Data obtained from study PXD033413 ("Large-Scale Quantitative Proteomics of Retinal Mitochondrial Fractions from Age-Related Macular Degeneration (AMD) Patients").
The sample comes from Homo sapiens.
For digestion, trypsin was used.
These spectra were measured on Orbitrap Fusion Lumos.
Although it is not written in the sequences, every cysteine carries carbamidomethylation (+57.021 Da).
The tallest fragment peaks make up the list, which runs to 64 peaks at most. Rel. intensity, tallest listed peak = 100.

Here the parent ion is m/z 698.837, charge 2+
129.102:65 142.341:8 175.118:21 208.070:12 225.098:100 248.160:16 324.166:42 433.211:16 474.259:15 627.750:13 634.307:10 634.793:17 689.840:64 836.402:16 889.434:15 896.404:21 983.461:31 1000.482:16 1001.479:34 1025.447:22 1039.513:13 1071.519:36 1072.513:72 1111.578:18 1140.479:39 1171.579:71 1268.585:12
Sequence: KKDEGSYDLGER (99%)
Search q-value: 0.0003; Protein: Syndecan-2 (SDC2, P34741); Organism: Homo sapiens; Residues the ladder does not order: G5-D8, L9-E11
Peaks accounted for: 175.118 -> y1 | 474.259 -> y4 | 634.793 -> y11^2+ | 689.840 -> precursor-H2O^2+ | 896.404 -> y8 | 1025.447 -> y9 | 1140.479 -> y10 | 1268.585 -> y11